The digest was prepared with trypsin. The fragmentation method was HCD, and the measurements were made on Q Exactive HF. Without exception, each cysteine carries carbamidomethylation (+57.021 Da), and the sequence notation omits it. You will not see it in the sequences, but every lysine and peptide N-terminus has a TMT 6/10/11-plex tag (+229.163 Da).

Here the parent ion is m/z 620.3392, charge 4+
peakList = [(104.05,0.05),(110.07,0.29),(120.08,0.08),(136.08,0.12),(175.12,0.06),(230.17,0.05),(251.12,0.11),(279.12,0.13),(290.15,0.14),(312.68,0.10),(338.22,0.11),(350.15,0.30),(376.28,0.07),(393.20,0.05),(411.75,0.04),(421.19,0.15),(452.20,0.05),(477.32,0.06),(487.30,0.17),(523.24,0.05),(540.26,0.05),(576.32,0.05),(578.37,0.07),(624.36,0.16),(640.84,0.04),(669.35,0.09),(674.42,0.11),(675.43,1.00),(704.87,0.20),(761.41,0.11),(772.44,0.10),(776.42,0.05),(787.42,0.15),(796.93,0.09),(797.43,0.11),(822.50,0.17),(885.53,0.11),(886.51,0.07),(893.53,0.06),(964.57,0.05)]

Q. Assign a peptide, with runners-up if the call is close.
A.
  EQLTALHEEGALAVYHAQLR	confident

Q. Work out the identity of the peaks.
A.
immonium H 110.07
immonium Y 136.08
y1+ 175.12
tag ion 230.17
y5++ 312.68
y4+ 487.30
b8++ 576.32
y5+ 624.36
b9++ 640.84
b10++ 669.35
b11++ 704.87
b12++ 761.41
b5+ 772.44
y6+ 787.42
b13++ 796.93
b13++ isotope 797.43
b6+ 885.53

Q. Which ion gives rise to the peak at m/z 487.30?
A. m/z: 487.30 | Ion: y4+ | Description: the last 4 residues (AQLR), charge 1+

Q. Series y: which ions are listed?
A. y1, y4, y5 and y6.

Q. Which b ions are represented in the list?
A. b5, b6, b8, b9, b10, b11, b12 and b13.

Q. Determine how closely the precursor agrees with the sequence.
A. Computed m/z 620.3380, giving +1.9 ppm error.